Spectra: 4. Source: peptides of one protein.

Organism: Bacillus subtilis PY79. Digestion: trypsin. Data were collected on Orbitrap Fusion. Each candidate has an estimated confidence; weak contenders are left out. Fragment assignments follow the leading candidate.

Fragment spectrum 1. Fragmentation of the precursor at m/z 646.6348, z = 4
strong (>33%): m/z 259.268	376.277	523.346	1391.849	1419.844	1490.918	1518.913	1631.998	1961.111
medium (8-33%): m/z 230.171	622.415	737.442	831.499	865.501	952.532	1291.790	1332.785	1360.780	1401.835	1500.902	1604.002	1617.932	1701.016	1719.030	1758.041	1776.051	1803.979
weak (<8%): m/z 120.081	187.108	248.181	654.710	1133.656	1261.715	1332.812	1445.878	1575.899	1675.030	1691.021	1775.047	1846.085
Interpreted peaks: y1 at 376.277 | y2 at 523.346 | y3 at 622.415 | y4 at 737.442 | y6 at 865.501 | y7 at 952.532 | b3 at 831.499 | b6 at 1332.812 | b7 at 1419.844 | b8 at 1518.913 | b9 at 1631.998 | b10 at 1719.030 | b11 at 1776.051 | b13 3+ at 654.710 | b7-H2O at 1401.835 | b8-H2O at 1500.902 | b10-H2O at 1701.016 | b11-H2O at 1758.041 | a7 at 1391.849 | a8 at 1490.918 | a9 at 1604.002 | internal-SV at 187.108 | imm(F) at 120.081 | tag ion at 230.171
Interpretation: (tmt)-EK(tmt)DK(tmt)GSSVISGADVFK(tmt)
Confidence in the match: 99%
Alternatives: n/a

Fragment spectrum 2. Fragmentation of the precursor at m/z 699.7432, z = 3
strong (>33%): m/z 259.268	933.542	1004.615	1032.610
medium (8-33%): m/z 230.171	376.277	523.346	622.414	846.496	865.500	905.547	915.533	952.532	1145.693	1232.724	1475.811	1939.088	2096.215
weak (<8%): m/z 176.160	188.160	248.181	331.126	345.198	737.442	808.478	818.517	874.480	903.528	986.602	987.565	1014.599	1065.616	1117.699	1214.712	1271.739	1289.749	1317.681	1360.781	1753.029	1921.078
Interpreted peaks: y1 at 376.277 | y2 at 523.346 | y3 at 622.414 | y4 at 737.442 | y5 at 808.478 | y6 at 865.500 | y7 at 952.532 | y8 at 1065.616 | y13 at 1753.029 | b1 at 345.198 | b5 at 933.542 | b6 at 1032.610 | b7 at 1145.693 | b8 at 1232.724 | b9 at 1289.749 | b10 at 1360.781 | b11 at 1475.811 | b5-H2O at 915.533 | b6-H2O at 1014.599 | b8-H2O at 1214.712 | b9-H2O at 1271.739 | a5 at 905.547 | a6 at 1004.615 | a7 at 1117.699 | internal-SGAD at 331.126 | tag ion at 230.171
Interpretation: (tmt)-DK(tmt)GSSVISGADVFK(tmt)
Confidence in the match: 99%
Alternatives: n/a

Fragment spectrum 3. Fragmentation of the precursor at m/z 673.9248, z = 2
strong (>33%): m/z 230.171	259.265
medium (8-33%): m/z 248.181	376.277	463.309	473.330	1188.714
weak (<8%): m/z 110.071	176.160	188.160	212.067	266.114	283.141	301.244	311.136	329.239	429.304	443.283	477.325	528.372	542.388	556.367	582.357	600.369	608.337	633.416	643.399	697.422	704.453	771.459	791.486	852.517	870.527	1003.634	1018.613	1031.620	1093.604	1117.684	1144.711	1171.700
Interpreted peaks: y1 at 376.277 | y2 at 477.325 | y4 at 633.416 | y5 at 704.453 | y6 at 791.486 | y8 at 1018.613 | b1 at 329.239 | b2 at 443.283 | b3 at 556.367 | b4 at 643.399 | b6 at 771.459 | b7 at 870.527 | b7-H2O at 852.517 | a1 at 301.244 | a3 at 528.372 | tag ion at 230.171
Interpretation: (tmt)-VNISAGVTK(tmt)
Confidence in the match: 99%
Alternatives: n/a

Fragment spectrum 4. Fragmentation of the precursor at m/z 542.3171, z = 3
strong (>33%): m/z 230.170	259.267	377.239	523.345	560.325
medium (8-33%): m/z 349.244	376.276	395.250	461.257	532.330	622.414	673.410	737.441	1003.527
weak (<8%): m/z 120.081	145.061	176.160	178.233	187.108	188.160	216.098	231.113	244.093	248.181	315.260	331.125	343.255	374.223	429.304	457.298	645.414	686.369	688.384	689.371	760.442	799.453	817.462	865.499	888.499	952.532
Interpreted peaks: y1 at 376.276 | y2 at 523.345 | y3 at 622.414 | y4 at 737.441 | y6 at 865.499 | y7 at 952.532 | b2 at 374.223 | b3 at 461.257 | b4 at 560.325 | b5 at 673.410 | b6 at 760.442 | b7 at 817.462 | b8 at 888.499 | b9 at 1003.527 | b7-H2O at 799.453 | a4 at 532.330 | a5 at 645.414 | internal-SGA at 216.098 | internal-GAD at 244.093 | internal-SGAD at 331.125 | imm(F) at 120.081 | tag ion at 230.170
Interpretation: (tmt)-GSSVISGADVFK(tmt)
Confidence in the match: 99%
Alternatives: n/a

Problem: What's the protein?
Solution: Alanine--tRNA ligase (alaS, O34526).

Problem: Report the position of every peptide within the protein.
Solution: EKDKGSSVISGADVFK (379-394), DKGSSVISGADVFK (381-394), GSSVISGADVFK (383-394), VNISAGVTK (814-822).

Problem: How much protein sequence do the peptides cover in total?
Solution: The coverage comes to 25 of 878 residues, or 3%.